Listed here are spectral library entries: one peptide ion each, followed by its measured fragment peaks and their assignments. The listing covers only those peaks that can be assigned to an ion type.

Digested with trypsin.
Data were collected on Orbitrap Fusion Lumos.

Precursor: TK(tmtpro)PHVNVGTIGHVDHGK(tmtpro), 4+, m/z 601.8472
110.07 (rel. int. 27)[immonium H]  207.12 (rel. int. 13)[int. PH-CO]  209.14 (rel. int. 8)[int. HV-CO]  235.12 (rel. int. 38)[int. PH]  237.13 (rel. int. 8)[int. HV]
253.09 (rel. int. 7)[int. DH]  305.21 (rel. int. 23)[intact tag]  323.20 (rel. int. 25)[y3++]  334.19 (rel. int. 9)[int. PHV]  352.16 (rel. int. 6)[int. HVD]
380.72 (rel. int. 14)[y4++]  384.74 (rel. int. 25)[b4++]  430.25 (rel. int. 7)[y5++]  451.32 (rel. int. 11)[y1]  491.29 (rel. int. 13)[b6++]
498.78 (rel. int. 13)[y6++]  508.34 (rel. int. 46)[y2]  534.36 (rel. int. 100)[b2]  540.83 (rel. int. 13)[b7++]  583.84 (rel. int. 13)[y8++]
610.86 (rel. int. 19)[b9-H2O++]  619.86 (rel. int. 13)[b9++]  645.40 (rel. int. 30)[y3]  653.86 (rel. int. 9)[y10-H2O++]  662.87 (rel. int. 36)[y10++]
704.92 (rel. int. 19)[b11++]  712.40 (rel. int. 13)[y11++]  760.43 (rel. int. 39)[y4]  769.42 (rel. int. 37)[y12++]  818.95 (rel. int. 22)[y13++]
859.49 (rel. int. 9)[y5]  880.49 (rel. int. 8)[b14++]  887.47 (rel. int. 7)[y14++]  936.01 (rel. int. 11)[y15++]
Reliability: 0.99